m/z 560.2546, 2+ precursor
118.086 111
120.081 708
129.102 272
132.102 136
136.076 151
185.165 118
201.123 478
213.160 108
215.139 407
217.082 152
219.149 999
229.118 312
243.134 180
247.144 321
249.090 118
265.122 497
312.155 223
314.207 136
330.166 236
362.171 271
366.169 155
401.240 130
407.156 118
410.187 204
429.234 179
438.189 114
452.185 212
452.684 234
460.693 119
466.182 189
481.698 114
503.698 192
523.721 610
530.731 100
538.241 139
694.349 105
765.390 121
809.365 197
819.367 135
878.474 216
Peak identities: y1 +V (118.086); y2 +M[Oxidation] (265.122); y3 +T (366.169); b2 +FV (247.144); b3 +D (362.171); y2-CH4SO (201.123); y7-CH4SO (809.365); a2 (219.149); internal DYQ (407.156); F immonium (120.081); Y immonium (136.076)
Putative peptide: FVDYQTTM[Oxidation]V 0.99
PTMs: oxidation on M8 | Formula: C50H74N10O17S | Calculated monoisotopic mass: 1118.4954 Da | Bonds covered: 5 of 8 | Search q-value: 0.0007 | From protein: Talin-1 (TLN1, Q9Y490) | Residues: 1850-1858 | Taxon: Homo sapiens | Observed mass: 1118.495 Da

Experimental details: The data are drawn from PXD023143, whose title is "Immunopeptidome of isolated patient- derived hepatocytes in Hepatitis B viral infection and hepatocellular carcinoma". Species of origin: Homo sapiens. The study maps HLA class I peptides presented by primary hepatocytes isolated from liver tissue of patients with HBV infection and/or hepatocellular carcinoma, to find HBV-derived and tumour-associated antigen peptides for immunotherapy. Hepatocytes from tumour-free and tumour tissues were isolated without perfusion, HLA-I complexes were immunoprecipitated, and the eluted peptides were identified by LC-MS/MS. Conditions of this sample: extract: HLA-I bound peptides (immunoprecipitation). The peptides went into the measurement without being digested by a protease. Instrument: Orbitrap Fusion Lumos; fragmentation: HCD.